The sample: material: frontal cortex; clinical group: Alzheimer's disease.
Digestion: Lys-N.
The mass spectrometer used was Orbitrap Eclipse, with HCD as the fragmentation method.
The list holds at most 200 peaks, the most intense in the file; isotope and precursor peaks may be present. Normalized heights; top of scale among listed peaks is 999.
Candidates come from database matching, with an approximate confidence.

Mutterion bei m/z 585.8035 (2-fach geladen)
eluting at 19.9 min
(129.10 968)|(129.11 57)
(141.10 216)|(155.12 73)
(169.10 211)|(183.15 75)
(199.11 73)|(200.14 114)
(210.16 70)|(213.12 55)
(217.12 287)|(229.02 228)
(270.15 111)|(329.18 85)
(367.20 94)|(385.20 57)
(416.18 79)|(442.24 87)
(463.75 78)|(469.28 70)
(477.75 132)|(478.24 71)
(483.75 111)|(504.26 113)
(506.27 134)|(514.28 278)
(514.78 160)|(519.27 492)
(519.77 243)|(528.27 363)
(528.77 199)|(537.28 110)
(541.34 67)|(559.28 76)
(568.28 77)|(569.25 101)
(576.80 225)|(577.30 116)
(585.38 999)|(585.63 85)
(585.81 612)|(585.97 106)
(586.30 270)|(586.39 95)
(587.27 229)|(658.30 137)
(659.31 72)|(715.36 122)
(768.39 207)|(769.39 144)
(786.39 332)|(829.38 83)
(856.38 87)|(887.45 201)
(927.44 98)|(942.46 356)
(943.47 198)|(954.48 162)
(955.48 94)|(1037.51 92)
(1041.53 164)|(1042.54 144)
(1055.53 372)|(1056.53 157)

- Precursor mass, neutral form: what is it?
  M = (m/z − 1.00728) × 2 = 1169.592 Da.

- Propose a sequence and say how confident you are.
  KAEEEKAPATP, confident

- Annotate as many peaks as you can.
  141.10 int AP-CO | 169.10 int AP | 199.11 y(2)-H2O+ | 200.14 b(2)+ | 217.12 y(2)+ | 270.15 y(3)-H2O+ | 329.18 b(3)+ | 367.20 y(4)-H2O+ | 442.24 b(8)++ | 477.75 b(9)++ | 478.24 b(9)++ 13C | 519.27 b(10)-H2O++ | 519.77 b(10)-H2O++ 13C | 528.27 b(10)++ | 528.77 b(10)++ 13C | 569.25 b(5)-H2O+ | 576.80 prec-H2O++ | 577.30 prec-H2O++ 13C | 715.36 b(6)+ | 768.39 b(7)-H2O+ | 769.39 b(7)-H2O+ 13C | 786.39 b(7)+ | 954.48 b(9)+ | 955.48 b(9)+ 13C | 1037.51 b(10)-H2O+ | 1055.53 b(10)+